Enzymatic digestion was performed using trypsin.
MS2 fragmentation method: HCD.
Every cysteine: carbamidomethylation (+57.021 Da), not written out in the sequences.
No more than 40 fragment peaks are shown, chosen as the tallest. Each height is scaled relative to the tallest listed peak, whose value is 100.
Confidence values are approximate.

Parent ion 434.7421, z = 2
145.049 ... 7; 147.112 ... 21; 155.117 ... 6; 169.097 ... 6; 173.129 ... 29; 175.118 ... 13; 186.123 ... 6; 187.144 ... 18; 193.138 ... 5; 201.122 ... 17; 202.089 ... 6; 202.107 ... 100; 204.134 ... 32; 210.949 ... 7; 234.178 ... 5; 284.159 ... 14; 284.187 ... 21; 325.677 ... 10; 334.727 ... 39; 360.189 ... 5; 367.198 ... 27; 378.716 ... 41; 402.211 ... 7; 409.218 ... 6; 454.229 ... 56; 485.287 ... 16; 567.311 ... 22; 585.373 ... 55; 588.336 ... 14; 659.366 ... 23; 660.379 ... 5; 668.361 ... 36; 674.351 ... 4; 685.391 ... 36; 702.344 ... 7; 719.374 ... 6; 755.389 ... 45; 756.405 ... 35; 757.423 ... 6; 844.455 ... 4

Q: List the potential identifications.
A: LSTISYGK
Confidence: 99%
Other possibilities: none in contention

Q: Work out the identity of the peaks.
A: 147.112 -> y1 | 173.129 -> a2 | 186.123 -> y2-18 | 201.122 -> b2 | 204.134 -> y2 | 284.159 -> y5^2 | 325.677 -> y6-18^2 | 367.198 -> y3 | 454.229 -> y4 | 567.311 -> y5 | 668.361 -> y6 | 755.389 -> y7

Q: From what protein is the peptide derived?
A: Peptidoglycan-associated lipoprotein (pal, A0A1Z3NBG7, Bdellovibrio bacteriovorus), residues 136 to 143.

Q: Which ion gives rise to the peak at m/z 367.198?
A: m/z: 367.198 | Ion: y3 | Description: the last 3 residues (YGK), charge 1+